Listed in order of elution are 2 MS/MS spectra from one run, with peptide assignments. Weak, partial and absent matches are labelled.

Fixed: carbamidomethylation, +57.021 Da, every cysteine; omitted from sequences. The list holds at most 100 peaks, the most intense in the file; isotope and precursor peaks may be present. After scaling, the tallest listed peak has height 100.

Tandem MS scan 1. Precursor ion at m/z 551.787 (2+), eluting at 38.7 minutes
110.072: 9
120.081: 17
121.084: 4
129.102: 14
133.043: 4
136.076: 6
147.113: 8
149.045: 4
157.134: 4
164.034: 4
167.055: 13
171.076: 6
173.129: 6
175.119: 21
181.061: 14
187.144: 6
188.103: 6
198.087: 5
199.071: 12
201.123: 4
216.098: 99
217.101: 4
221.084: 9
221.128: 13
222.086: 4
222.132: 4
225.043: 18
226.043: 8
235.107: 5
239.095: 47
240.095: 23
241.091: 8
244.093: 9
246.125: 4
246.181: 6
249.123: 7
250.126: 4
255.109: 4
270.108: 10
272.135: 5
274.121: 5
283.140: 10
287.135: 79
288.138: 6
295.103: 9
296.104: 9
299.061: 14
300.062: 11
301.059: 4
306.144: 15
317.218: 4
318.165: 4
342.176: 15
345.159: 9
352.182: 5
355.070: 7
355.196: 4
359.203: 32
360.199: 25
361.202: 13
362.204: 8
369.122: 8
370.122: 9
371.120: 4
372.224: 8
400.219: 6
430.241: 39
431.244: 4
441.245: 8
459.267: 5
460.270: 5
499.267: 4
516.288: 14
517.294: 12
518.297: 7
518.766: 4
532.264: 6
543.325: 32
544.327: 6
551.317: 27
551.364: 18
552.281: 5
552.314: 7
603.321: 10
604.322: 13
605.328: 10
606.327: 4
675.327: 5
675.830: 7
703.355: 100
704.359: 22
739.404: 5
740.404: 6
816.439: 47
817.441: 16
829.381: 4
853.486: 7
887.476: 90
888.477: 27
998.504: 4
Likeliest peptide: SQAICLAPSR
Match probability: 98%
Ion assignments: 133.043 Imm-C(cam) | 175.119 y1 | 188.103 a2 | 198.087 b2-H2O | 199.071 b2-NH3 | 216.098 b2 | 217.101 b2 isotope | 246.125 internal-IC-CO | 270.108 b3-NH3 | 274.121 internal-IC | 287.135 b3 | 288.138 b3 isotope | 342.176 y3-NH3 | 345.159 internal-AIC | 352.182 y6^2+ | 359.203 y3 | 372.224 a4 | 400.219 b4 | 430.241 y4 | 431.244 y4 isotope | 499.267 y9-H2O^2+ | 543.325 y5 | 544.327 y5 isotope | 703.355 y6 | 704.359 y6 isotope | 816.439 y7 | 817.441 y7 isotope | 887.476 y8 | 888.477 y8 isotope | 998.504 y9-NH3

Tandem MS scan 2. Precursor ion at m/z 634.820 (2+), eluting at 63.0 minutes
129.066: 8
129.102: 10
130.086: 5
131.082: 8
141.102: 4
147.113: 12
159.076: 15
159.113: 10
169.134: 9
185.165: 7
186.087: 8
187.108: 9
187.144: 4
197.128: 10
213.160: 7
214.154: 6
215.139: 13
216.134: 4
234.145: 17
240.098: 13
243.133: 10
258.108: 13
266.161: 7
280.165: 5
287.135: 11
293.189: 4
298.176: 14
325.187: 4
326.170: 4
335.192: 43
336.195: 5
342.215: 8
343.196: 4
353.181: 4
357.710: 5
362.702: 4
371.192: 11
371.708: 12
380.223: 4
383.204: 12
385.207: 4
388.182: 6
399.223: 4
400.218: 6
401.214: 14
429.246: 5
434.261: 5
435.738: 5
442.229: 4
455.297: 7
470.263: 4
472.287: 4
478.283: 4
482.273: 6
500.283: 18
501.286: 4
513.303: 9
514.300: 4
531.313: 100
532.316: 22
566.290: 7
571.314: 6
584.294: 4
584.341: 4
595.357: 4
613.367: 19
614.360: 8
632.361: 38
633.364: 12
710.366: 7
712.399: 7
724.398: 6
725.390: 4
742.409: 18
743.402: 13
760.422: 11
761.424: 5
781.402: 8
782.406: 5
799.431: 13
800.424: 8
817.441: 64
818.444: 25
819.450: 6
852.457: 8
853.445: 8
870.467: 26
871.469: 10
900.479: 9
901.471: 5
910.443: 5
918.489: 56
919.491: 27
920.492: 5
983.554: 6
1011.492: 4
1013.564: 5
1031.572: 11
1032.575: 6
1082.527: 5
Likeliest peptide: SVATEAGMYAIR
Match probability: 50%
Ion assignments: 159.113 a2 | 187.108 b2 | 342.215 y3-NH3 | 710.366 y6 | 781.402 y7 | 782.406 y7 isotope | 910.443 y8 | 1011.492 y9 | 1082.527 y10

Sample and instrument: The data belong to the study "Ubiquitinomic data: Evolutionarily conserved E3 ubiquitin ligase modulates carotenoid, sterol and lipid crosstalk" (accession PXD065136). Species sampled: Phaffia rhodozyma. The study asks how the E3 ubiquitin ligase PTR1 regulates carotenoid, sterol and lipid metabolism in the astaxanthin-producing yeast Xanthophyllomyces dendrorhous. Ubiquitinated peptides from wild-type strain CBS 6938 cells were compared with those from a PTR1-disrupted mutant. Experimental condition: strain: CBS 6938; genotype: wild type; material: cells; time: 12 h culture; extract: K-ε-GG ubiquitin remnant peptide enrichment. Digestion enzyme: trypsin. The instrument was Q Exactive HF-X, and the fragmentation method was HCD.